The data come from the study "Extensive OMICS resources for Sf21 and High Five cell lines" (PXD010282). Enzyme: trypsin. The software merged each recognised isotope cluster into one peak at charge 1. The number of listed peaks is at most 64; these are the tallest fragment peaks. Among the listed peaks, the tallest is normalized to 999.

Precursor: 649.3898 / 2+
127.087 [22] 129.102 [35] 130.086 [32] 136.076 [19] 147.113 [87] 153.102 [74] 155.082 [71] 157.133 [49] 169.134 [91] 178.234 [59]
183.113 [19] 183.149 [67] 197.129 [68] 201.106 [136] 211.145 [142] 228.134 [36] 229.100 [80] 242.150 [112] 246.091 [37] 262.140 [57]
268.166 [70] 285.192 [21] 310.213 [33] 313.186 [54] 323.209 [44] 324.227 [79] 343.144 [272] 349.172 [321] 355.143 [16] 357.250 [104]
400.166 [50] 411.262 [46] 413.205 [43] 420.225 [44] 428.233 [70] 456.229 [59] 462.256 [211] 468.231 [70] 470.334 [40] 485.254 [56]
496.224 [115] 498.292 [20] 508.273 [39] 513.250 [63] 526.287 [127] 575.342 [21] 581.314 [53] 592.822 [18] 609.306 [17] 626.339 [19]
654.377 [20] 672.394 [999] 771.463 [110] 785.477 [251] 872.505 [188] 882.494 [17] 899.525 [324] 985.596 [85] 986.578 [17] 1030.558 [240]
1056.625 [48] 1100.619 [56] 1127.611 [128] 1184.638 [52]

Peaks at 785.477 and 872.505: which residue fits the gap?
The observed gap, 87.028, agrees with the residue mass of serine (S), 87.032.

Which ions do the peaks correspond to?
147.113 -> y1+ +K; 357.250 -> y3+ +PI; 470.334 -> y4+ +L; 785.477 -> y7+ +TVD; 872.505 -> y8+ +S; 985.596 -> y9+ +L; 1056.625 -> y10+ +A; 242.150 -> b3+ +AGL; 313.186 -> b4+ +A; 129.102 -> y1-H2O+; 130.086 -> y1-NH3+; 285.192 -> a4+

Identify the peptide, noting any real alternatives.
AGLALSTVDLPIK (prob. 0.99)